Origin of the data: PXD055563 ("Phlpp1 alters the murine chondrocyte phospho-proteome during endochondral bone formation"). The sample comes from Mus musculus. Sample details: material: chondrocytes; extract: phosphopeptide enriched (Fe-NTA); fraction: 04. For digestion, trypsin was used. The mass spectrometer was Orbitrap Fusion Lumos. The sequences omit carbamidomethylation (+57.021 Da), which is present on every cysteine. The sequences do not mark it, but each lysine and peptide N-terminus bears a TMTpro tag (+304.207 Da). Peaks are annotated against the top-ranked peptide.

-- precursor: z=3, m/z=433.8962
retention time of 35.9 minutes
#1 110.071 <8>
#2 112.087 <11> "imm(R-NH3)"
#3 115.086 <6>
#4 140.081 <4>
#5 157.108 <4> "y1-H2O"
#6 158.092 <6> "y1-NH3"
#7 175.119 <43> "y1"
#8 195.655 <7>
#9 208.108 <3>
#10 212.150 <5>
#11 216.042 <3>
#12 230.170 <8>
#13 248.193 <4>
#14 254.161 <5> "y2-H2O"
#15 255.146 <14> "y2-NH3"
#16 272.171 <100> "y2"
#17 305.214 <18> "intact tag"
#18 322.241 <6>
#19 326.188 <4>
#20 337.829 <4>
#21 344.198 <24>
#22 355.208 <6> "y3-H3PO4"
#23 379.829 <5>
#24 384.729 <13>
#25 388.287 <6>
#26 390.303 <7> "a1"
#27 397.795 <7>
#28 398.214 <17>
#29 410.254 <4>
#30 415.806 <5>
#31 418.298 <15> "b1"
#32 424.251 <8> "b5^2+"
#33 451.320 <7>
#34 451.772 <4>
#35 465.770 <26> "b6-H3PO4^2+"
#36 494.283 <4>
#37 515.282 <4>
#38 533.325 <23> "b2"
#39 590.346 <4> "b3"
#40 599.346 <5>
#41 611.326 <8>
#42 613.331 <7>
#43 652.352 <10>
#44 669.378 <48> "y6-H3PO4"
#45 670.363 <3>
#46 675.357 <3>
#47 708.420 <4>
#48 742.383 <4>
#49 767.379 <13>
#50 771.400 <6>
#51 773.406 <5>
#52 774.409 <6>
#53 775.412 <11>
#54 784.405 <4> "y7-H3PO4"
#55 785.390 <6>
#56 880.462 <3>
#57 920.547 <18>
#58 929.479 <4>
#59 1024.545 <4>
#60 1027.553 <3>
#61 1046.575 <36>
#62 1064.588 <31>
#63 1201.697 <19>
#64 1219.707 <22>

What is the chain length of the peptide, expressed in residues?
The peptide is 8 residues long.

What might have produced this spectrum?
IDGTRT[Phospho]PR
How sure: very high, 99%
Next best: none in contention

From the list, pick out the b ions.
b1, b2, b3 and b5.

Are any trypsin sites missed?
Yes, 1: after R5.

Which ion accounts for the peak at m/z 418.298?
The peak at m/z 418.298 comes from b1, that is, the first residue (I), charge 1+.

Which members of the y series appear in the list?
y1 and y2.